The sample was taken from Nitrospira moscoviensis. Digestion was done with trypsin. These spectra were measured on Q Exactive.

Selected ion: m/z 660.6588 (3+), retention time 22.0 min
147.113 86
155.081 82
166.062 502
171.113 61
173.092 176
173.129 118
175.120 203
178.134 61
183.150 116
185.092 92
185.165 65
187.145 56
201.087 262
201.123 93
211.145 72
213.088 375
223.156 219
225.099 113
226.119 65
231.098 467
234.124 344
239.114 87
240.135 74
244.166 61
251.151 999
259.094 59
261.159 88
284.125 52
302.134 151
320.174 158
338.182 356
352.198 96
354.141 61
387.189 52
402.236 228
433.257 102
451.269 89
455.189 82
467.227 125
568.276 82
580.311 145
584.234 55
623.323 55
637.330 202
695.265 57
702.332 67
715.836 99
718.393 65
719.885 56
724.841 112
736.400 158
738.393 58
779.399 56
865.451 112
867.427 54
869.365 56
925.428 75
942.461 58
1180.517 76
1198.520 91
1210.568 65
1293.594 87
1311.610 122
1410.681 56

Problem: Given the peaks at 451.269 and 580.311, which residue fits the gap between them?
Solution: For a gap of 129.042, the match is glutamate (E), with residue mass 129.043.

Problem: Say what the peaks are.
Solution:
  171.113 int VA
  173.092 int AE-CO
  173.129 int SI-CO
  201.087 int AE
  201.123 int SI
  223.156 a_2
  225.099 int HS
  231.098 y_2-H2O
  239.114 int TH
  251.151 b_2
  259.094 int EE
  302.134 y_3-H2O
  320.174 b_3-H2O
  338.182 b_3
  352.198 int THI
  354.141 int DTH
  387.189 int SIEG
  433.257 b_4-H2O
  451.269 b_4
  455.189 int TDTH
  467.227 int HSIE
  580.311 b_5
  637.330 b_6
  715.836 b_13-H2O^2
  718.393 b_7-H2O
  724.841 b_13^2
  736.400 b_7
  865.451 b_8
  867.427 y_8-H2O
  1210.568 b_11
  1293.594 b_12-H2O
  1311.610 b_12

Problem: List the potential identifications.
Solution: IHSIEGVEETDTHIVAET, very strong, 99%

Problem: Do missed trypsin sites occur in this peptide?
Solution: It has none.

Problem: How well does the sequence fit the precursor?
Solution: m/z calculated: 660.6567. Resulting error: +3.1 ppm.

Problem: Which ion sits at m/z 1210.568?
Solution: The peak at m/z 1210.568 is assigned to b_11, which represents the first 11 residues (IHSIEGVEETD), charge 1+.

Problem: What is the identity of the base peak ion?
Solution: m/z 251.151: b_2, the first 2 residues (IH), charge 1+.